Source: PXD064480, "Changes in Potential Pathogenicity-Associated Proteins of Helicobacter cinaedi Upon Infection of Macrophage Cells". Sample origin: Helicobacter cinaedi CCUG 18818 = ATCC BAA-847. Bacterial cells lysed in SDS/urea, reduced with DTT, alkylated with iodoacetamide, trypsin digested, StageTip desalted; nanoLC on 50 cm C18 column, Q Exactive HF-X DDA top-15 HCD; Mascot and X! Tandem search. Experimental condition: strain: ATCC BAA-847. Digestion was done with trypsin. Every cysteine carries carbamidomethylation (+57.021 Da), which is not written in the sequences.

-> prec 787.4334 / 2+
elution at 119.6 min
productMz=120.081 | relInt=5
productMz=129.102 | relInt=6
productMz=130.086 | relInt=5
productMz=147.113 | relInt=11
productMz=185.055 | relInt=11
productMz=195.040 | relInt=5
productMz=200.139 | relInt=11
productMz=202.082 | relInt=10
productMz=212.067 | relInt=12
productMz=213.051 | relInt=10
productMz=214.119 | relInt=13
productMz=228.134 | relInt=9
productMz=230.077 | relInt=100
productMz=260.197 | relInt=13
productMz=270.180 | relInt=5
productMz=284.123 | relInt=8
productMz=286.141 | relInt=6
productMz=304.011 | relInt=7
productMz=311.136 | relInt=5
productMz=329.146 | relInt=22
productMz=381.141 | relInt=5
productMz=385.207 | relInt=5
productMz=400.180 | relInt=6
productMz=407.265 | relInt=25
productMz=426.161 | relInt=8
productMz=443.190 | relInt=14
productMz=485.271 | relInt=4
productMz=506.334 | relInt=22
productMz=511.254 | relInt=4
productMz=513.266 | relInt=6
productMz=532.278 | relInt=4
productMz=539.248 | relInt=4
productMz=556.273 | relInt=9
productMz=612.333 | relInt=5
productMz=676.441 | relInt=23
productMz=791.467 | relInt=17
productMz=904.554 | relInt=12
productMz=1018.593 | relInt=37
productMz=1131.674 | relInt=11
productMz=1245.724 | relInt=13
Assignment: DNVNINIDGIVFLK (very high)
Elemental formula: C71H116N18O22
Theoretical neutral mass: 1572.8512 Da
Mass error: +0.7 ppm
Bonds covered: 11 of 13
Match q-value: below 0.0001
Protein's organism: Helicobacter cinaedi
Peak labels: imm. F at 120.081, y1-H2O+ at 129.102, y1-NH3+ at 130.086, y1+ at 147.113, int(NI-CO) at 200.139, a2+ at 202.082, b2-H2O+ at 212.067, b2-NH3+ at 213.051, int(NV) at 214.119, int(NI) at 228.134, b2+ at 230.077, y2+ at 260.197, int(GIV) at 270.180, int(IDG) at 286.141, b3-H2O+ at 311.136, b3+ at 329.146, int(DGIV) at 385.207, int(NIDG) at 400.180, y3+ at 407.265, b4-NH3+ at 426.161, b4+ at 443.190, y4+ at 506.334, b5-NH3+ at 539.248, b5+ at 556.273, y6+ at 676.441, y7+ at 791.467, y8+ at 904.554, y9+ at 1018.593, y10+ at 1131.674, y11+ at 1245.724